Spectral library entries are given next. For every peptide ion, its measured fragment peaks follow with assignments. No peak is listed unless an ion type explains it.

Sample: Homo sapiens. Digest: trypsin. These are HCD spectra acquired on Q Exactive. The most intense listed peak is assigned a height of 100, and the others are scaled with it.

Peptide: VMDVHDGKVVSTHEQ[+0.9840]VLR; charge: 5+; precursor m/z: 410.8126
171.149 20 = int(VV-CO)
175.119 53 = y1
186.123 14 = int(GK)
187.108 35 = int(VS)
199.144 9 = int(VV)
203.121 26 = a2
219.080 12 = int(MD-CO)
237.134 22 = int(VH)
247.074 26 = int(MD)
253.093 39 = int(HD)
271.176 12 = y2-NH3
288.202 23 = y2
352.161 35 = int(DVH)
387.270 36 = y3
391.710 70 = y6++
400.220 13 = int(DGKV)
438.209 14 = int(HDGK)
442.235 24 = y7++
467.189 15 = int(DVHD)
476.746 13 = y8-H2O++
477.248 14 = y8-H2O++ isotope
485.751 71 = y8++
516.315 54 = y4
535.285 62 = y9++
535.949 89 = y14+++
536.284 99 = y14+++ isotope
568.971 18 = y15+++
569.307 30 = y15+++ isotope
584.819 33 = y10++
607.314 64 = y16+++
645.356 100 = y5
677.376 14 = y12++
734.890 25 = y13++
782.415 44 = y6
803.422 9 = y14++
803.923 11 = y14++ isotope
883.461 21 = y7
970.494 50 = y8
1069.564 23 = y9
Probability correct: 0.99